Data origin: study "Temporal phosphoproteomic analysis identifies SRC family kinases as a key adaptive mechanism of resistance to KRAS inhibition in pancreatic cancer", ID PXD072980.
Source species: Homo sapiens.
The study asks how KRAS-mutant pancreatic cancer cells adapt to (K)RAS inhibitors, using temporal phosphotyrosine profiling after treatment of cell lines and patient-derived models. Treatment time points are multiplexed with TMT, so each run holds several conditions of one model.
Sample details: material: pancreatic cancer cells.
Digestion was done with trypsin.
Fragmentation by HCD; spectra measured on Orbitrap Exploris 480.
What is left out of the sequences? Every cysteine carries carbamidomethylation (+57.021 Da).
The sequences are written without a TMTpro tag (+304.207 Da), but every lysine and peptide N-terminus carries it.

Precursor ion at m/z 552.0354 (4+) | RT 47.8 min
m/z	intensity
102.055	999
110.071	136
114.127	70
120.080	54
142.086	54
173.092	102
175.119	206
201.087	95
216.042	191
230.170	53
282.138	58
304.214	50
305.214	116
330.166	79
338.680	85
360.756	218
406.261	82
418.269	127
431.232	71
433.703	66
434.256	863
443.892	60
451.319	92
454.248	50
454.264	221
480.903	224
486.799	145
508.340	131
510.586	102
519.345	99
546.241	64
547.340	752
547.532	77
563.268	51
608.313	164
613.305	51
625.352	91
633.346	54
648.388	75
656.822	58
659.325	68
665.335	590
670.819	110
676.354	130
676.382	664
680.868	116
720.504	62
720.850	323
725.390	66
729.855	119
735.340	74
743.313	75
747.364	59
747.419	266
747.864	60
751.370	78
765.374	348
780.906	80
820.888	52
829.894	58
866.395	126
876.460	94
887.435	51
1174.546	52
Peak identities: 175.12 is y1 +R, 304.21 is y2^2+ +K, 720.50 is y3 +I, 360.76 is y3^2+, 418.27 is y4^2+ +D, 486.80 is y5^2+ +H, 608.31 is y6^2+ +Y[Phospho], 665.34 is y7^2+ +N, 443.89 is y7^3+, 729.86 is y8^2+ +E, 765.37 is y9^2+ +A, 510.59 is y9^3+, 829.89 is y10^2+ +E, 434.26 is b1 +E, 547.34 is b2 +L, 676.38 is b3 +E, 747.42 is b4 +A, 876.46 is b5 +E, 743.31 is b9^2+, 656.82 is y7-17^2+, 720.85 is y8-18^2+, 820.89 is y10-18^2+, 406.26 is a1, 519.35 is a2, 648.39 is a3, 547.53 is precursor-18^4+, 173.09 is int EA-28, 201.09 is int EA, 102.06 is immonium E, 110.07 is immonium H, 216.04 is immonium Y(ph), 305.21 is whole tag
Peptide candidates:
* ELEAENY[Phospho]HDIKR, 99%
Molecular formula: C81[13C]14H152N21[15N]4O32P
Theoretical neutral mass: 2204.1124 Da
Mass error: +0.0 ppm
Explained intensity: 73%
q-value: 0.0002
Protein match: Spectrin beta chain, non-erythrocytic 1 (SPTBN1, Q01082)
Protein positions: 487-498
Residues the ladder does not order: none